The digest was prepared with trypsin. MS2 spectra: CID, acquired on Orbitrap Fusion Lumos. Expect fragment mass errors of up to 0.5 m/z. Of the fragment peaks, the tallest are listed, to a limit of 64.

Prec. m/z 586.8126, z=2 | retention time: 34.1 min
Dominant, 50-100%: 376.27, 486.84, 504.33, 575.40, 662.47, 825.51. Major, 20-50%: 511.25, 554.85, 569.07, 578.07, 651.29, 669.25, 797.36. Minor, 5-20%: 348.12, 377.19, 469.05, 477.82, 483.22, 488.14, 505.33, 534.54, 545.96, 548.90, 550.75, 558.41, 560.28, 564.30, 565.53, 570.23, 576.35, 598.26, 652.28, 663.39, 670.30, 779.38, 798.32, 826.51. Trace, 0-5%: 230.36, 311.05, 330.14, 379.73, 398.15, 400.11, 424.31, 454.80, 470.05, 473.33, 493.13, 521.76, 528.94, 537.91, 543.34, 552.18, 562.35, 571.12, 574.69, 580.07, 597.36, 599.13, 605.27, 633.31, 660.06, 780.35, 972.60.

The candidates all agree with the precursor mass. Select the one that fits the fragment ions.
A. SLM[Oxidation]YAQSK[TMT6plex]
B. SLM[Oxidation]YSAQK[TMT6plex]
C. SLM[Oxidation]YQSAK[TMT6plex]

B, that is, SLM[Oxidation]YSAQK[TMT6plex]. b and y ions with a match: 9 for A, 13 for B and 10 for C.

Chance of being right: 0.99
Ion assignments: 330.14 b3-H2O; 348.12 b3; 376.27 y1; 377.19 y1 isotope; 477.82 y6-H2O²⁺; 483.22 a4; 486.84 y6²⁺; 493.13 b4-H2O; 504.33 y2; 505.33 y2 isotope; 511.25 b4; 543.34 y7²⁺; 558.41 y3-NH3; 575.40 y3; 576.35 y3 isotope; 578.07 parent-H2O²⁺; 598.26 b5; 599.13 b5 isotope; 651.29 b6-H2O; 652.28 b6-H2O isotope; 662.47 y4; 663.39 y4 isotope; 669.25 b6; 670.30 b6 isotope; 779.38 b7-H2O; 797.36 b7; 798.32 b7 isotope; 825.51 y5; 826.51 y5 isotope; 972.60 y6